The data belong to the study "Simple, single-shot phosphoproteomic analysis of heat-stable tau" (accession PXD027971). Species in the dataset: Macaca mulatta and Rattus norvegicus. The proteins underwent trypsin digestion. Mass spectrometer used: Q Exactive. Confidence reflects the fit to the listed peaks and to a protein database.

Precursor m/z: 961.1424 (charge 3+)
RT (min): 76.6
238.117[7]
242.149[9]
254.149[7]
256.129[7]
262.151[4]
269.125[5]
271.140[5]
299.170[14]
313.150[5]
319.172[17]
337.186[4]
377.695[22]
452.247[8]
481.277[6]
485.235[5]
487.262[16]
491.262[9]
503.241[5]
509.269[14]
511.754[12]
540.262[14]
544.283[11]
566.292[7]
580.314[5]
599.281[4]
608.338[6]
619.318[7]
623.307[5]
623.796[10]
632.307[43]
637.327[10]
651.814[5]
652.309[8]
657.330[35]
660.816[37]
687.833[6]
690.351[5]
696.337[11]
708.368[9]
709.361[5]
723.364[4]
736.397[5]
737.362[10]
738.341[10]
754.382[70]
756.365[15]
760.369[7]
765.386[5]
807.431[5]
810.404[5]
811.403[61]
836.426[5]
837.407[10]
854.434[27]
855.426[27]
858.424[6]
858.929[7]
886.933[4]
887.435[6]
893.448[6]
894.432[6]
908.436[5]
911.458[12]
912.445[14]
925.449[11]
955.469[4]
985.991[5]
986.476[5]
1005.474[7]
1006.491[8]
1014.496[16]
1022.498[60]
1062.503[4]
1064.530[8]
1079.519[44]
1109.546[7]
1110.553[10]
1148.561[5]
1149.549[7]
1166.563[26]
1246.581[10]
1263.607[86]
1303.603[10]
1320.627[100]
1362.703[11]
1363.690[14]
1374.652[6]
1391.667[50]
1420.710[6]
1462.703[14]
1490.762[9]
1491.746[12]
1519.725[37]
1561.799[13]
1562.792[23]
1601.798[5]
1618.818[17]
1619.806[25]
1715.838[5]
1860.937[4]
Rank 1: unidentified
Measured neutral mass: 2880.405 Da